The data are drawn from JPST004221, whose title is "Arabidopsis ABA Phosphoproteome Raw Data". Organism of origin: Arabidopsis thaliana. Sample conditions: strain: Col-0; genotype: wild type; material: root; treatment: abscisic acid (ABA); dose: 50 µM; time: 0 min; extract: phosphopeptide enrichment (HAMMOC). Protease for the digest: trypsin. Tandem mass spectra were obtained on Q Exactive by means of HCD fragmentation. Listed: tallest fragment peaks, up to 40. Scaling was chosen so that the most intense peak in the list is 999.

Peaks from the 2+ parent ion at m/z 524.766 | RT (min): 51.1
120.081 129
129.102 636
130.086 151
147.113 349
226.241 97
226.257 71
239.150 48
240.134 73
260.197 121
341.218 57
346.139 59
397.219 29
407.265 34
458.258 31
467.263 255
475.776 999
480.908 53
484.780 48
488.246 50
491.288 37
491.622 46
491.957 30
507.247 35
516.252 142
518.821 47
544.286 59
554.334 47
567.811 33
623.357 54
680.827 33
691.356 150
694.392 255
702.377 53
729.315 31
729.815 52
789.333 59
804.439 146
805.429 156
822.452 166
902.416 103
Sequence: KQAS[Phospho]FFIK
P(correct): 0.99
Close rivals: none in contention
Mods: phosphorylation on S4
Elemental formula: C47H74N11O14P
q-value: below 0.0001
Protein match: ENTH/VHS family protein (At1g08670, Q9FRR8)
Location: 15-22
Neutral mass: 1047.517 Da
Peak assignments: 147.11 (y1), 260.20 (y2), 407.27 (y3), 554.33 (y4), 789.33 (b6), 902.42 (b7), 129.10 (y1-H2O), 130.09 (y1-NH3), 623.36 (y5-H3PO4), 694.39 (y6-H3PO4), 822.45 (y7-H3PO4), 239.15 (b2-H2O), 240.13 (b2-NH3), 397.22 (b4-H3PO4), 544.29 (b5-H3PO4), 691.36 (b6-H3PO4), 804.44 (b7-H3PO4), 475.78 (p-H3PO4++), 516.25 (p-NH3++), 120.08 (F immonium)